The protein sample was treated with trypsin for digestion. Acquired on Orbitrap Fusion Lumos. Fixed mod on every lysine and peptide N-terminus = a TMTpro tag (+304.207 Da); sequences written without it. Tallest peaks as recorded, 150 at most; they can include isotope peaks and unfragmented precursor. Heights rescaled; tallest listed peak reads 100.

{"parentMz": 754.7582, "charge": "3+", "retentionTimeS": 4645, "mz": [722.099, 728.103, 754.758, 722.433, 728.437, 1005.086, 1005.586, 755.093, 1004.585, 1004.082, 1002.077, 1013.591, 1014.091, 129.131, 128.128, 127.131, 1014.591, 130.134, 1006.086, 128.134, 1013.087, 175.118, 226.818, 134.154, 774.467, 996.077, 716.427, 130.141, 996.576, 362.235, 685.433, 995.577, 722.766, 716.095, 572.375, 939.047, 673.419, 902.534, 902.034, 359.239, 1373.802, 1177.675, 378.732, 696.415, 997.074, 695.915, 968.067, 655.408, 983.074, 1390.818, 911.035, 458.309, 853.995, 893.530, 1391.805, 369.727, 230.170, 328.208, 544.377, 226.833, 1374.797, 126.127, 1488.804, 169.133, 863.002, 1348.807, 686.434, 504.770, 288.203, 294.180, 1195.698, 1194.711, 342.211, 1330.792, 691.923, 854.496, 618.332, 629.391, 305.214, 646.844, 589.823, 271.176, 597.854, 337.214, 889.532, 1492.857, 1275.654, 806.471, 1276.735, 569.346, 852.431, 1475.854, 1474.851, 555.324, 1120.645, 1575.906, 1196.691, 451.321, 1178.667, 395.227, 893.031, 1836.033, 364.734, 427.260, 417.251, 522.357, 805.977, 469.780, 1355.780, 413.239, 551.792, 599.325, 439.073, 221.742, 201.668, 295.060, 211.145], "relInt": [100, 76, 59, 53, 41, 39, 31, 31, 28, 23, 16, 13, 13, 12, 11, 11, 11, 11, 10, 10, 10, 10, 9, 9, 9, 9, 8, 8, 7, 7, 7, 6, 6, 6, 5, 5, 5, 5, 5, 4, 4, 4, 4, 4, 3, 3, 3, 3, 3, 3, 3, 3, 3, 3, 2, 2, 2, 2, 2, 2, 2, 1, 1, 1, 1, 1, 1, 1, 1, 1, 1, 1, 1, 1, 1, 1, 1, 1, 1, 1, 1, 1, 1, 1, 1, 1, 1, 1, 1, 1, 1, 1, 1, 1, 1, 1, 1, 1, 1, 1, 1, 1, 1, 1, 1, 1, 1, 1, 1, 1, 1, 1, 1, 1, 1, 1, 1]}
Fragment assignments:
reporter ion	126.127
reporter ion	127.131
reporter ion	128.128
reporter ion	128.134
reporter ion	129.131
reporter ion	130.134
reporter ion	130.141
reporter ion	134.154
y(1)	175.118
internal PL	211.145
y(2)-NH3	271.176
y(2)	288.203
intact tag	305.214
y(3)-NH3	342.211
y(3)	359.239
b(1)	362.235
internal PLTT	413.239
y(4)	458.309
y(8)^2	504.770
a(3)	544.377
y(5)-NH3	555.324
y(11)-H3PO4^2	569.346
b(3)	572.375
y(10)^2	589.823
y(12)-H3PO4^2	597.854
y(11)^2	618.332
y(12)^2	646.844
b(4)-H2O	655.408
b(4)	673.419
y(6)	685.433
y(6) iso1	686.434
y(14)-H3PO4^2	695.915
y(14)-H3PO4^2 iso1	696.415
p-H3PO4^3	722.099
p-H3PO4^3 iso1	722.433
p-H3PO4^3 iso2	722.766
p^3	754.758
p^3 iso1	755.093
b(5)	774.467
y(7)	852.431
b(15)-H3PO4^2	853.995
b(15)-H3PO4^2 iso1	854.496
y(18)-H3PO4^2	902.034
y(18)-H3PO4^2 iso1	902.534
b(17)-H3PO4^2	939.047
y(12)-H3PO4	1194.711
y(12)-NH3	1275.654
y(14)-H3PO4	1390.818
y(14)	1488.804
Proposed peptide: GPLTTPVGGGIRS[Phospho]LNVALR
Est. probability: 0.98
Elemental formula: C90[13C]7H170N27[15N]2O30P; Monoisotopic mass: 2261.2582 Da; Matched intensity: 50%; Bond coverage: 14 of 18